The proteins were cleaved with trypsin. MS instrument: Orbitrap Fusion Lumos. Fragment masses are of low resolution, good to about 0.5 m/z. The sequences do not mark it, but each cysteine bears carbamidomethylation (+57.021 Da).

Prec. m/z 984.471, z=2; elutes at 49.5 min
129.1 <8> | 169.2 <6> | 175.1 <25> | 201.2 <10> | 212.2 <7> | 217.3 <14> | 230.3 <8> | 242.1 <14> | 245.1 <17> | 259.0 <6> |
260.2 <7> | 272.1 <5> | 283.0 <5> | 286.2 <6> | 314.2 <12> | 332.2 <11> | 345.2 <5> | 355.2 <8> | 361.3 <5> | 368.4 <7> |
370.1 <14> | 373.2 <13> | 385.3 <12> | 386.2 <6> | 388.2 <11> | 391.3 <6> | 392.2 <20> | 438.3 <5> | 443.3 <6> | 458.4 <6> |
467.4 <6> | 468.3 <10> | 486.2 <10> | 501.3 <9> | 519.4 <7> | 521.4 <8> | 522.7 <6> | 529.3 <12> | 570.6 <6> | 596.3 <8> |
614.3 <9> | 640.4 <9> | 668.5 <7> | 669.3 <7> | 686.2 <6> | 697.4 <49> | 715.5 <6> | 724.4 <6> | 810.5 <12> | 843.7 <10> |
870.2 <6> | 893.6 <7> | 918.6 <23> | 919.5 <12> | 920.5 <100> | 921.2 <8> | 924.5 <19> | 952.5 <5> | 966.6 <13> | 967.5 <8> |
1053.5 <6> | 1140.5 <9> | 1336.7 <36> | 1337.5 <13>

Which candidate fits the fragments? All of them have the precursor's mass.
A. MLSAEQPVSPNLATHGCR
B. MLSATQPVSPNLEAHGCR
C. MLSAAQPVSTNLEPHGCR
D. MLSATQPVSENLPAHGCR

Candidate D.

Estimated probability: 99%
Peak annotations:
175.1  y1+
217.3  a2+
245.1  b2+
314.2  b3-H2O+
332.2  b3+
385.3  b4-H2O+
392.2  y3+
486.2  b5-H2O+
529.3  y4+
614.3  b6-H2O+
697.4  y6+
810.5  y7+ or b8-H2O+
924.5  y8+
1053.5  y9+
1140.5  y10+
1336.7  y12+
1337.5  y12+ iso1